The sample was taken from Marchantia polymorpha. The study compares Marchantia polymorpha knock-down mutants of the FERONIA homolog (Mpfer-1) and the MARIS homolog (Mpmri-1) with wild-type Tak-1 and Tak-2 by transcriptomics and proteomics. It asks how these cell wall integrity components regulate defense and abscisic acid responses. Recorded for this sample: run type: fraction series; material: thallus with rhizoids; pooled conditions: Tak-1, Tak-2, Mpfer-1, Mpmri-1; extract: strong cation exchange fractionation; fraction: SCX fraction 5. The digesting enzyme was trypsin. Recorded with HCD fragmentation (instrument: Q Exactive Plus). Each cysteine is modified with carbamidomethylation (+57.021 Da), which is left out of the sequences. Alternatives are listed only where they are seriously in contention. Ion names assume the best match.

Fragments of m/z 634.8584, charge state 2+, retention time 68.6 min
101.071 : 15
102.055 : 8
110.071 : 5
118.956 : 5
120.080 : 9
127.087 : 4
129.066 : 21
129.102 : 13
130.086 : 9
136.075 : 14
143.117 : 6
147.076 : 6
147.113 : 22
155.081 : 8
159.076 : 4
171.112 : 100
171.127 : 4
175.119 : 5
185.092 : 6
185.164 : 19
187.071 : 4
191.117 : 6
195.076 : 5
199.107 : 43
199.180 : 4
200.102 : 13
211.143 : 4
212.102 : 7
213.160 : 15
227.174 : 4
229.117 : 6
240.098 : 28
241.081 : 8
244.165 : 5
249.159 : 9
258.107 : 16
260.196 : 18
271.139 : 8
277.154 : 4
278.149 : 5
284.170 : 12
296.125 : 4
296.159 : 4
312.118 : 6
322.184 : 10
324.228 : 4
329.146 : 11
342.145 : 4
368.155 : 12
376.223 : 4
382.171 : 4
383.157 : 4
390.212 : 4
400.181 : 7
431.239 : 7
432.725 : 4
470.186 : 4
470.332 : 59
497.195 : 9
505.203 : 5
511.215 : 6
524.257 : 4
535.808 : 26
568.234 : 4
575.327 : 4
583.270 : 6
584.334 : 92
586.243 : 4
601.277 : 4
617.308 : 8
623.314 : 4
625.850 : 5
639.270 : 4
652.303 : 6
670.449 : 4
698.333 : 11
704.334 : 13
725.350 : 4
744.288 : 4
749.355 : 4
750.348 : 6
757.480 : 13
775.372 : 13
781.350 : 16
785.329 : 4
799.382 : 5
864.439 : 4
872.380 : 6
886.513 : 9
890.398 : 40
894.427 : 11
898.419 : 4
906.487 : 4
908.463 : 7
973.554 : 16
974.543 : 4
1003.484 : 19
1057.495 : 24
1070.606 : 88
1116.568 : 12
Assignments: y1 147.113 | y2 260.196 | y4 470.332 | y6 670.449 | y7 757.480 | y9 973.554 | y10 1070.606 | y10++ 535.808 | y11++ 584.334 | b2 199.107 | b3 296.159 | b8 799.382 | y1-H2O 129.102 | y1-NH3 130.086 | y11-H2O++ 575.327 | b3-H2O 278.149 | a2 171.112 | p-H2O++ 625.850 | int(PS) 185.092 | int(IL-CO) 199.180 | int(IP) 211.143 | int(IL) 227.174 | int(IPI) 324.228 | imm(E) 102.055
Hits: {"TPPSESSIPILK": "99%"}
Formula: C57H97N13O19 | Precursor mass error: -0.1 ppm | Cleavages seen: 8 of 11 | Measured neutral mass: 1267.702 Da | Stretches of unproven order: S4-E5, S7-I8, P9-I10
Probably mixed in: VIYIEQSDFR [z=2] - y1 175.119 | b2 213.160 | y2 322.184 | b3 376.223 | y5 652.303 | y6 781.350 | y7 894.427 | y8 1057.495